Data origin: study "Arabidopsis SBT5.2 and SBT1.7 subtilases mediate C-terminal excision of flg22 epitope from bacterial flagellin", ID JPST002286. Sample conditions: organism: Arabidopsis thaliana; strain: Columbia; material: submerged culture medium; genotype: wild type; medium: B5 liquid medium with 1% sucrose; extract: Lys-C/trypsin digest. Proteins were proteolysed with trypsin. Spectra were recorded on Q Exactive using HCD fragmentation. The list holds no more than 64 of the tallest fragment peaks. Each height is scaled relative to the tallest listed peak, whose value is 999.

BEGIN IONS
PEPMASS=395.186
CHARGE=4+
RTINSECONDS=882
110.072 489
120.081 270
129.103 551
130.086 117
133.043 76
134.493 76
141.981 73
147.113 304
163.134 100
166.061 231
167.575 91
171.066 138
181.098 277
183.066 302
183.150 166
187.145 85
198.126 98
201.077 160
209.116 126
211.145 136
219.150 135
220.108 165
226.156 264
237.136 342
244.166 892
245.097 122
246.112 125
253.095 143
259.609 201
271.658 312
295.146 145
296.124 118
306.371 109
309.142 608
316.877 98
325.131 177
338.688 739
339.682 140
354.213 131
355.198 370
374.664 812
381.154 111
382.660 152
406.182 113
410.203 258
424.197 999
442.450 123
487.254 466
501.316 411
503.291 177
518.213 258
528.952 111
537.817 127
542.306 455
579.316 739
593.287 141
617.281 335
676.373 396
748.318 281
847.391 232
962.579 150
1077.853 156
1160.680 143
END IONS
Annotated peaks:
147.113 y1
244.166 y2
487.254 y4
237.136 b2
617.281 b6
309.142 b6(2+)
748.318 b7
374.664 b7(2+)
847.391 b8
424.197 b8(2+)
129.103 y1-H2O
130.086 y1-NH3
226.156 y2-H2O
354.213 y3-H2O
355.198 y3-NH3
381.154 HDAG internal
110.072 Imm-H
Likeliest peptide: VHDAGHMVPM[+15.9949]DQPK, probability 0.99
PTMs: oxidation on M10
Monoisotopic mass: 1576.7126 Da
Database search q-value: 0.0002
Order not shown by the fragments: V1-H2, D3-H6, P9-M10, D11-Q12